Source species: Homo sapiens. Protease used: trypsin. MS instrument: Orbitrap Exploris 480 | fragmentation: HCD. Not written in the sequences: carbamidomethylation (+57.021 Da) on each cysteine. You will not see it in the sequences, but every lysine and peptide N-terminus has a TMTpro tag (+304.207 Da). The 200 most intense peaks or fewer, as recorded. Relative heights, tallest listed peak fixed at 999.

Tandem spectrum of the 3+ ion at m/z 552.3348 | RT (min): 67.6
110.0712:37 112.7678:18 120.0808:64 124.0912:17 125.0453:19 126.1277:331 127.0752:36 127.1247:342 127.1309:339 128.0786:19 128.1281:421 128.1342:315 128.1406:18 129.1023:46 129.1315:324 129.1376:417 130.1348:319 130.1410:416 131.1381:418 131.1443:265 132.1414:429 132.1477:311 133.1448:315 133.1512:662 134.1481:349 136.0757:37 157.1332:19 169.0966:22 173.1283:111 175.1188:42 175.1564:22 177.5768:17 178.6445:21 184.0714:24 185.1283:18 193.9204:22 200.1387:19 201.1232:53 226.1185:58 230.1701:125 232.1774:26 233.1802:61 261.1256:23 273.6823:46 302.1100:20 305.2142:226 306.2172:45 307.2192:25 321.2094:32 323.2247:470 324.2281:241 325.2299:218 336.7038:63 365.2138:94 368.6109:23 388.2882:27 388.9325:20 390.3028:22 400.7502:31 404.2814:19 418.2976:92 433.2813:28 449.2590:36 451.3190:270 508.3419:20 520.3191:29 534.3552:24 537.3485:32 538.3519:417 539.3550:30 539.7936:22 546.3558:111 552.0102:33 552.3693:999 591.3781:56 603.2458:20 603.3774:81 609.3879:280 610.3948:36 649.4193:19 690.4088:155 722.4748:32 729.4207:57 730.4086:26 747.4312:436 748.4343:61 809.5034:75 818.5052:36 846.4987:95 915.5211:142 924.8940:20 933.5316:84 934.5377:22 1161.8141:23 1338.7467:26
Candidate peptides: {"LQGSGVSLASK": "99%"}
Mods: only the fixed ones
Precursor mass error: -5.1 ppm
Share of listed intensity explained: 73%
Backbone bonds with an ion: 10 of 10
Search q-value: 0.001
Source protein: Neuroblast differentiation-associated protein AHNAK (AHNAK, Q09666)
Location: 5848-5858
Neutral mass: 1653.983 Da
Residues whose order the peaks leave open: none
What each peak is: tag reporter = 126.1277; tag reporter = 127.1247; tag reporter = 127.1309; tag reporter = 128.1281; tag reporter = 128.1342; tag reporter = 128.1406; tag reporter = 129.1315; tag reporter = 129.1376; tag reporter = 130.1348; tag reporter = 130.1410; tag reporter = 131.1381; tag reporter = 131.1443; tag reporter = 132.1414; tag reporter = 132.1477; tag reporter = 133.1448; tag reporter = 133.1512; tag reporter = 134.1481; internal LA-CO = 157.1332; internal SL-CO = 173.1283; internal LA = 185.1283; internal SL = 201.1232; tag ion = 305.2142; tag ion iso1 = 306.2172; a1 = 390.3028; b1 = 418.2976; y1 = 451.3190; y2 = 538.3519; y2 iso1 = 539.3550; b2 = 546.3558; y3-H2O = 591.3781; b3 = 603.3774; y3 = 609.3879; y3 iso1 = 610.3948; b4 = 690.4088; y4 = 722.4748; b5-H2O = 729.4207; b5-NH3 = 730.4086; b5 = 747.4312; b5 iso1 = 748.4343; y5 = 809.5034; a6 = 818.5052; b6 = 846.4987; b7-H2O = 915.5211; b7 = 933.5316; b7 iso1 = 934.5377